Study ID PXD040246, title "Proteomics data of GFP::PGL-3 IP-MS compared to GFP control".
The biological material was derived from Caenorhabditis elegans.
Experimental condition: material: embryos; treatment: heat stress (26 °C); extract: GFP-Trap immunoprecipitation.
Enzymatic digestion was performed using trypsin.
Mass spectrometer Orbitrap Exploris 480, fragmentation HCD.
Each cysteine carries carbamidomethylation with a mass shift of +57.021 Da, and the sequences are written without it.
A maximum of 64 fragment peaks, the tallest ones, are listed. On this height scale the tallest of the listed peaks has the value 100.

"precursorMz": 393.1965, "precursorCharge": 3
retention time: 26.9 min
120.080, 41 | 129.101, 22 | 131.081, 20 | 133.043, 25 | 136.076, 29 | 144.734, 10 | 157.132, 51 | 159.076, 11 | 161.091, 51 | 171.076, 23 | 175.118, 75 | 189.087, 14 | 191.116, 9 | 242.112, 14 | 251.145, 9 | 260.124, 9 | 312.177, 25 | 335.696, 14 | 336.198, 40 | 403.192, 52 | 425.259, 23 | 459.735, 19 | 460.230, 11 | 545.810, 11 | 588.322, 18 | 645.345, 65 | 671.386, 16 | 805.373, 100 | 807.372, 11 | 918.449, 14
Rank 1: TSAICGYLHR 99%
Mods: only the fixed ones
Calculated mass: 1176.5710 Da
Error: -2.8 ppm
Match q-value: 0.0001
From protein: PH domain-containing protein (tbc-2, Q23419)
Residues: 17-26
Protein's organism: Caenorhabditis elegans
Precursor neutral mass: 1176.568 Da
Residues whose order the peaks leave open: T1-S2
Assigned peaks:
mz,ion
131.081,internal-SA-CO
133.043,immonium C(cam)
136.076,immonium Y
159.076,internal-SA
161.091,a_2
171.076,b_2-H2O
175.118,y_1
189.087,b_2
242.112,b_3-H2O
260.124,b_3
312.177,y_2
403.192,y_6^2+
425.259,y_3
459.735,y_7^2+
588.322,y_4
645.345,y_5
805.373,y_6
918.449,y_7